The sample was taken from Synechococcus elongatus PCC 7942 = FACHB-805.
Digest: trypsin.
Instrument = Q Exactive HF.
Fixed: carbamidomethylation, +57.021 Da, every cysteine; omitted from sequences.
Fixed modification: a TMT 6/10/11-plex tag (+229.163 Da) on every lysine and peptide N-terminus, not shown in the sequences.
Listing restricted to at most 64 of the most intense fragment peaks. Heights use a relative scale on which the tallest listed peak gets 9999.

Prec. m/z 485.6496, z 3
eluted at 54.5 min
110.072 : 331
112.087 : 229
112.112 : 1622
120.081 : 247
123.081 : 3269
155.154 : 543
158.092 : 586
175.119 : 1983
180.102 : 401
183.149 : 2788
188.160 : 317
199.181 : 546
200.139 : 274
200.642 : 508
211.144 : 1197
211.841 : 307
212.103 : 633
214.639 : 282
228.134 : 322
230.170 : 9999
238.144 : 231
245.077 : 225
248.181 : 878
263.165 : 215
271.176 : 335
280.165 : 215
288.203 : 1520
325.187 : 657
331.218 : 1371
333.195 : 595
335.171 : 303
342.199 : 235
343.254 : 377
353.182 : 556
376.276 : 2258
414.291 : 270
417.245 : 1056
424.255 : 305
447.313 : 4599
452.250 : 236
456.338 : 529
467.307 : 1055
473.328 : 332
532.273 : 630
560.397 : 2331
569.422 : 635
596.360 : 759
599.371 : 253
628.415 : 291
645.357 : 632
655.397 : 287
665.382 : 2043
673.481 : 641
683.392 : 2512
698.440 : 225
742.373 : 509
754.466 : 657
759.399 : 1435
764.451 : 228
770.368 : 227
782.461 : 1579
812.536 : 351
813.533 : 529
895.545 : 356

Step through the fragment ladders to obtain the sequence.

Converting the precursor at m/z 485.6496 (3+) to neutral mass gives 1453.927 Da.

Take water plus a proton (19.018) as the start and read the y series from the C-terminus:
y1 376.276: +357.258 = K(+229.16)
y2 447.313: +71.037 = A
y3 560.397: +113.084 = L/I
y4 673.481: +113.084 = L/I
Between the last y ion and the whole peptide (MH+): 781.45 = an unresolved gap

Beginning at a proton (1.007), read the b ions from the N-terminus:
b1 331.218: +330.211 = T with the terminal +229.16
b? 596.360: +265.142 = an unresolved gap
b? 683.392: +87.032 = S
b? 782.461: +99.069 = V
b? 895.545: +113.084 = L/I
Remainder from the last b ion to MH+ minus water: 541.38 = an unresolved gap

Combined: T[265.142 Da]SVLLAK. These steps give only the mass of each gap. I and L are not distinguished.

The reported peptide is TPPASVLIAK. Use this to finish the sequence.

265.142 = PPA (calculated 265.143)
Whole peptide: calculated 1453.927 Da, measured 1453.927.

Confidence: near certain, 99%
Fragment annotation:
376.276 y1
447.313 y2
560.397 y3
673.481 y4
331.218 b1
596.360 b4
683.392 b5
782.461 b6
895.545 b7
665.382 b5-H2O
764.451 b6-H2O
655.397 a5
754.466 a6
353.182 internal-PPAS
452.250 internal-PPASV
230.170 tag ion